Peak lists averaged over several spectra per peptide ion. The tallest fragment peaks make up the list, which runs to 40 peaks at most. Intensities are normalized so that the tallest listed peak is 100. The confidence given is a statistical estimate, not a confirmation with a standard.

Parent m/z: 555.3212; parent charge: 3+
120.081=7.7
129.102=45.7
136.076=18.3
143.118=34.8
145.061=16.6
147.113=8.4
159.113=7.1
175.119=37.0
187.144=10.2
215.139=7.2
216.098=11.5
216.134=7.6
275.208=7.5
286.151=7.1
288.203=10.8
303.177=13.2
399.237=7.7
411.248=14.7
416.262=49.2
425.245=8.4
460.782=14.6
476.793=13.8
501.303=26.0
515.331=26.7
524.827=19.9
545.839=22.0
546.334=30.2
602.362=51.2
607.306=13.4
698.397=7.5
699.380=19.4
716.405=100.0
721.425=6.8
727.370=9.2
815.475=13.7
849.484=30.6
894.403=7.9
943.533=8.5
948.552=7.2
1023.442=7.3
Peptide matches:
1. SKKYTLGAVNSVIQR (confident, 98%)
Mods: none; Calculated mass: 1662.9417 Da; Bonds covered: 9 of 14; Species: Escherichia coli
Identified fragments: 136.076 (imm Y); 175.119 (y1); 187.144 (internal TL-CO); 215.139 (internal TL); 216.134 (b2); 286.151 (y2-NH3); 303.177 (y2); 399.237 (y3-NH3); 416.262 (y3); 425.245 (b8(2+)); 515.331 (y4); 602.362 (y5); 698.397 (y6-H2O); 699.380 (y6-NH3); 716.405 (y6); 721.425 (b6); 815.475 (y7); 849.484 (b8); 943.533 (y9); 948.552 (b9)

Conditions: Material from Escherichia coli was analysed. The fragments were produced by HCD.